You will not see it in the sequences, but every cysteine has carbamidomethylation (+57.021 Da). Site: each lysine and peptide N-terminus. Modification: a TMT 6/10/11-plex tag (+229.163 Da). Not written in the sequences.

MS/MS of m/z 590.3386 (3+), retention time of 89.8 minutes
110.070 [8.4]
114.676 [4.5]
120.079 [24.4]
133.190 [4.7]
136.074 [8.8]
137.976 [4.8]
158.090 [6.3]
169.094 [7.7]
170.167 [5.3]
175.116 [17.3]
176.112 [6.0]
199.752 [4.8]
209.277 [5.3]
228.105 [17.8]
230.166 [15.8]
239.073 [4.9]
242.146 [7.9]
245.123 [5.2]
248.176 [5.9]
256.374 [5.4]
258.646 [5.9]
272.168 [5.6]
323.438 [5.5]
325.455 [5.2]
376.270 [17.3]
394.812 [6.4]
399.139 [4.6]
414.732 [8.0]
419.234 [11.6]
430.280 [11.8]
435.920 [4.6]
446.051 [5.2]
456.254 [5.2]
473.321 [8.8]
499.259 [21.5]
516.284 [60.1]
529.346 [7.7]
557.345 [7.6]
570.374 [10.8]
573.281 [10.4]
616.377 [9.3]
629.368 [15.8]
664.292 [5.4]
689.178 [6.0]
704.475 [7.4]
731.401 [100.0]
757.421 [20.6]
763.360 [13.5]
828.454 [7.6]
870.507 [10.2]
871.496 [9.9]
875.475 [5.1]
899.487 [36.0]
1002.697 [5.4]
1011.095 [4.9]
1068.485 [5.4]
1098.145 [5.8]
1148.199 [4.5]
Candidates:
1) VTVSDPALQIPPFR | 0.90
Bonds covered: 11 of 13 | From protein: RNA helicase aquarius (Aqr, Q8CFQ3) | Residues: 735-748 | Organism: Mus musculus
Interpreted peaks: imm. F at 120.08 | y1-17 at 158.09 | PA internal at 169.09 | y1 at 175.12 | tag ion at 230.17 | LQ internal at 242.15 | PF internal at 245.12 | y4^2 at 258.65 | y3 at 419.23 | b2 at 430.28 | y4-17 at 499.26 | y4 at 516.28 | b3 at 529.35 | b4 at 616.38 | y5 at 629.37 | b5 at 731.40 | y6 at 757.42 | b6 at 828.45 | y7 at 870.51 | a7 at 871.50 | b7 at 899.49

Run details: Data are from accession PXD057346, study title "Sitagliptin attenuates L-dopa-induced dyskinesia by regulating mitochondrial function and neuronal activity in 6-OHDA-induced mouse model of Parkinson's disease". Biological source: Mus musculus. Recorded for this sample: run type: fraction series; material: striatum; mixed conditions: vehicle + L-dopa and sitagliptin + L-dopa; fraction: fraction 11. Digestion: trypsin. The fragmentation method was HCD, and the measurements were made on Orbitrap Exploris 240.